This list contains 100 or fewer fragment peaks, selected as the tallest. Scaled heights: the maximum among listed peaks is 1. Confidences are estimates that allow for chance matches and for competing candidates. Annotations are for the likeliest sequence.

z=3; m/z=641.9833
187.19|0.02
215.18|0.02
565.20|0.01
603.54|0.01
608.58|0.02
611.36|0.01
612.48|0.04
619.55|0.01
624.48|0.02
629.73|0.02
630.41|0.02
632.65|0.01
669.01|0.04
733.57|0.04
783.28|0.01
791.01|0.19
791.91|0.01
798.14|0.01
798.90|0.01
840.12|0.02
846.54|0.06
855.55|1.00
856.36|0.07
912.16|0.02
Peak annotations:
b2 215.18
y10++ 612.48
y11++ 669.01
y12++ 733.57
y13++ 791.01
y14-H2O++ 846.54
y14++ 855.55
y15++ 912.16
Best hit: TLEDELEVIEGMKFDR
Chance of being right: 0.90
Calculated monoisotopic mass: 1922.9295 Da | Precursor error: -0.8 ppm | Backbone bonds with an ion: 6 of 15 | From protein: Heat shock protein 60 (BEMITA_LOCUS8461, A0A7S5HG04) | Species: Bemisia tabaci | Residues the ladder does not order: E7-R16

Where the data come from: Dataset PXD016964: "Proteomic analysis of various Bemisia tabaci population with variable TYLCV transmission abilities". Sample from Bemisia tabaci. Sample conditions: material: whole adult insects; medium: cotton seedlings. The protease used was trypsin. Instrument used: LTQ Orbitrap Velos. Fragments were measured at unit resolution, so match them within 0.5 m/z.